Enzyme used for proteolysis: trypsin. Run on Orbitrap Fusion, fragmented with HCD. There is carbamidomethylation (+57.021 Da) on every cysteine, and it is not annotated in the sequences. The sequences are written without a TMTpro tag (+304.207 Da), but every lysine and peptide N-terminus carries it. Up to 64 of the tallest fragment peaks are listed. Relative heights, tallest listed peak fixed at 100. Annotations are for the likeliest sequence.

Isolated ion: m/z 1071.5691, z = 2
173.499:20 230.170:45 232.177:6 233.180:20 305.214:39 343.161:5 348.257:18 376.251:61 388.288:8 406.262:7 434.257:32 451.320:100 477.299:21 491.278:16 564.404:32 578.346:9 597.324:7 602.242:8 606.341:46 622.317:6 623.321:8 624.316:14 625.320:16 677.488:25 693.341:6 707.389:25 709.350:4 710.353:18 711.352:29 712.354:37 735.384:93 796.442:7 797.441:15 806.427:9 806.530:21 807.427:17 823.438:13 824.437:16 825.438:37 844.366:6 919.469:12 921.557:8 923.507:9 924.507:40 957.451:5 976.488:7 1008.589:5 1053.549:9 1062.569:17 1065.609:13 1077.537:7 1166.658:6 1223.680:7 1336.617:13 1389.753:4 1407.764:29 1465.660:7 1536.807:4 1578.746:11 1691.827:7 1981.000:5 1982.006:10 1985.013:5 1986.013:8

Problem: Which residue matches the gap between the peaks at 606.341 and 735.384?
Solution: The gap is 129.043, which matches glutamate (E), residue mass 129.043.

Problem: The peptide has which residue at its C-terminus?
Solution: K, that is, lysine.

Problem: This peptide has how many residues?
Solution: 15 residues in total.

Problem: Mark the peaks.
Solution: y1 (451.320), b4 (735.384), b1 (376.251), b3 (606.341), intact tag (305.214), y2 (564.404), y11 (1407.764), a4 (707.389), y3 (677.488), y4 (806.530), b2 (477.299), a1 (348.257), precursor-H2O^2 (1062.569), y7 (1065.609), b11 (1336.617), b6 (919.469), b13 (1578.746), a3 (578.346), y5 (921.557), b14 (1691.827), b8 (1077.537), y9 (1223.680), b7 (976.488), b12 (1465.660), y8 (1166.658), PSGT internal (343.161), y6 (1008.589), y11-H2O (1389.753), y12 (1536.807)

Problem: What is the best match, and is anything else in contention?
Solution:
* ATEEPSGTGSDELIK - 99%

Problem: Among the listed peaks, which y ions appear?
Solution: y1, y2, y3, y4, y5, y6, y7, y8, y9, y11 and y12.